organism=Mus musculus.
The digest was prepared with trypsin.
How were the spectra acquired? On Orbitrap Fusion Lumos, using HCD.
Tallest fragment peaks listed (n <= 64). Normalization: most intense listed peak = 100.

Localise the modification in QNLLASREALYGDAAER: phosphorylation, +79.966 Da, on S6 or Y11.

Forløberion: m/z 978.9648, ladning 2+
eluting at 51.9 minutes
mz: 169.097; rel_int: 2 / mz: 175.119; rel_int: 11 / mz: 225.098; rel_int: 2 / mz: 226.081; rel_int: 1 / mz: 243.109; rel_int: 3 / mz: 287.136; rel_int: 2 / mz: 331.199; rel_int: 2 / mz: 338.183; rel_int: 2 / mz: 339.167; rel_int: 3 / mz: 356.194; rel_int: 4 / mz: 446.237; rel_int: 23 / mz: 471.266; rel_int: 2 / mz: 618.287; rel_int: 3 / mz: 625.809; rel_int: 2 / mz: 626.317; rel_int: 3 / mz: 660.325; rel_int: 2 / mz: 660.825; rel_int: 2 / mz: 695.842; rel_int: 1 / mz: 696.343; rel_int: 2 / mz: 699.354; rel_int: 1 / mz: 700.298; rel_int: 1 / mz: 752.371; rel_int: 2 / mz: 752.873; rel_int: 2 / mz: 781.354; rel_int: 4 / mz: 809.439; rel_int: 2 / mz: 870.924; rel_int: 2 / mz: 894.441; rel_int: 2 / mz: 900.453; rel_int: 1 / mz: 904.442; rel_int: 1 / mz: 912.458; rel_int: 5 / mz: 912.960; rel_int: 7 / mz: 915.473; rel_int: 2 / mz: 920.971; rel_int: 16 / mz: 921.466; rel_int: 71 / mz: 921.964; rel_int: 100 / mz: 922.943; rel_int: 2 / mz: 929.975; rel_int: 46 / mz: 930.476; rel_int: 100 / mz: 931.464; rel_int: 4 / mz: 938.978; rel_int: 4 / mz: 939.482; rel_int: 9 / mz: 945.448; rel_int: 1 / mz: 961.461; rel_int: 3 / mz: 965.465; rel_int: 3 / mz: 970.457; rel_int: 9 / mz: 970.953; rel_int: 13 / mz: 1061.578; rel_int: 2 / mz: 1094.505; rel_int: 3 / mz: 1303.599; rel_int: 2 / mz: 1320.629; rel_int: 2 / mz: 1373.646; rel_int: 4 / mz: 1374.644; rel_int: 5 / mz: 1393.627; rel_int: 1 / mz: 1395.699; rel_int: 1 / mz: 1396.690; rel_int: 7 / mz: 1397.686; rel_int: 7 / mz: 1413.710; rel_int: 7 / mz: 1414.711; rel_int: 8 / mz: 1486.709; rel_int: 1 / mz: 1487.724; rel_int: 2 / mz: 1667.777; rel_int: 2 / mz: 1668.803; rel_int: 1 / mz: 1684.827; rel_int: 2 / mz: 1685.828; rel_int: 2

It is S6, and not Y11, that fits y7 at 781.354, y9 at 965.465 and y10 at 1094.505. site: S6 | peptide: QNLLAS[+79.9663]REALYGDAAER.

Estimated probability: 0.99
Peaks accounted for:
930.476  precursor-H3PO4++ isotope
929.975  precursor-H3PO4++
446.237  y4
970.953  precursor-NH3++ isotope
175.119  y1
970.457  precursor-NH3++
1414.711  b13-H3PO4 isotope
1397.686  b12 isotope
1396.690  b12
1413.710  b13-H3PO4
781.354  y7
356.194  b3
243.109  b2
339.167  b3-NH3
1094.505  y10
965.465  y9
618.287  y6
894.441  y8
225.098  b2-H2O
1685.828  b16-H3PO4 isotope
625.809  y11++
660.825  y12-H3PO4++ isotope
287.136  y2-NH3
752.873  y14-H3PO4++ isotope
1684.827  b16-H3PO4
338.183  b3-H2O
752.371  y14-H3PO4++
660.325  y12-H3PO4++
700.298  y12-H2O++
226.081  b2-NH3
695.842  y13-H3PO4++